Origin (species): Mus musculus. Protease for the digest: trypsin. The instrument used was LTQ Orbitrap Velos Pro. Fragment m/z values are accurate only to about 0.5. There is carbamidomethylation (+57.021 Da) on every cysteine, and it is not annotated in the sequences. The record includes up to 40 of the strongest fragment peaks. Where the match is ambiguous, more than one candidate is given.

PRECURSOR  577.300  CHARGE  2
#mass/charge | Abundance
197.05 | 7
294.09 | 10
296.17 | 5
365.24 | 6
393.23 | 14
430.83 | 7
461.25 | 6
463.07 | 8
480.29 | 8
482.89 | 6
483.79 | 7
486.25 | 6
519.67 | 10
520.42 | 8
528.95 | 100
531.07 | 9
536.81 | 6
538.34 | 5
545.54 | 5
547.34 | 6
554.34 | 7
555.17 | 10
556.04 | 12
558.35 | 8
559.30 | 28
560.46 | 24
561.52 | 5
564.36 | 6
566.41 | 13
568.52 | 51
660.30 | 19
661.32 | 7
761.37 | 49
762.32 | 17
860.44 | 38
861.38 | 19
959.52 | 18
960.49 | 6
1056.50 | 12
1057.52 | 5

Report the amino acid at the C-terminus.
Arginine, symbol R.

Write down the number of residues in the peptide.
Number of residues: 11.

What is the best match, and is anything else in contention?
PPVVTSSSHSR
Reliability: 99%
Lower-ranked matches: -

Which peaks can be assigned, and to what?
294.09: b(3)
365.24: a(4)
393.23: b(4)
430.83: y(8)^2
480.29: y(9)^2
486.25: y(4)
528.95: y(10)^2
555.17: y(5)-H2O
568.52: parent-H2O^2
660.30: y(6)
661.32: y(6) 13C
761.37: y(7)
762.32: y(7) 13C
860.44: y(8)
861.38: y(8) 13C
959.52: y(9)
960.49: y(9) 13C
1056.50: y(10)
1057.52: y(10) 13C

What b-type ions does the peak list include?
b3 and b4.

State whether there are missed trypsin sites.
No missed cleavages.